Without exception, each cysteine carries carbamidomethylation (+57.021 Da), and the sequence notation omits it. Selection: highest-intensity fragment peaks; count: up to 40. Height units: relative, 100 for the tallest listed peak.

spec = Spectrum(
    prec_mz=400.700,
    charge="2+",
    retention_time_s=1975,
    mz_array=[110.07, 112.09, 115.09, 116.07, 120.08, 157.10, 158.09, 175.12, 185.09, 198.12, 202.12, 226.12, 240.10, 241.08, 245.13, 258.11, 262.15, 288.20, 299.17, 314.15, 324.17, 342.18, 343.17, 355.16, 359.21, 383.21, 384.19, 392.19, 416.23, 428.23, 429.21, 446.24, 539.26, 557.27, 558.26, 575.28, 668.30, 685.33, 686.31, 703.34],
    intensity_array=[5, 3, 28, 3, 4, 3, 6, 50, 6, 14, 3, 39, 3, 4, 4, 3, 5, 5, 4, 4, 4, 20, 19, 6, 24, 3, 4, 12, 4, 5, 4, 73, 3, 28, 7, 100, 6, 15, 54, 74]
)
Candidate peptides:
1) PQESPSR, 0.99
Monoisotopic mass: 799.3824 Da
Explained intensity: 86%
Source protein: Beta-glucuronidase (GUSB, P08236)
Residues: 30-36
Taxon: Homo sapiens
Interpreted peaks:
- 575.28: y(5)
- 703.34: y(6)
- 446.24: y(4)
- 686.31: y(6)-17
- 175.12: y(1)
- 226.12: b(2)
- 557.27: y(5)-18
- 359.21: y(3)
- 342.18: y(3)-17
- 343.17: y(6)-18^2+
- 685.33: y(6)-18
- 198.12: a(2)
- 392.19: prec-17^2+
- 158.09: y(1)-17
- 355.16: b(3)
- 185.09: int SP
- 428.23: y(4)-18
- 262.15: y(2)
- 245.13: y(2)-17
- 429.21: y(4)-17
- 157.10: int SP-28
- 112.09: Imm-R-17
- 258.11: int QE
- 240.10: int QE-18

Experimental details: Material from Homo sapiens was analysed. Fragmentation method: HCD.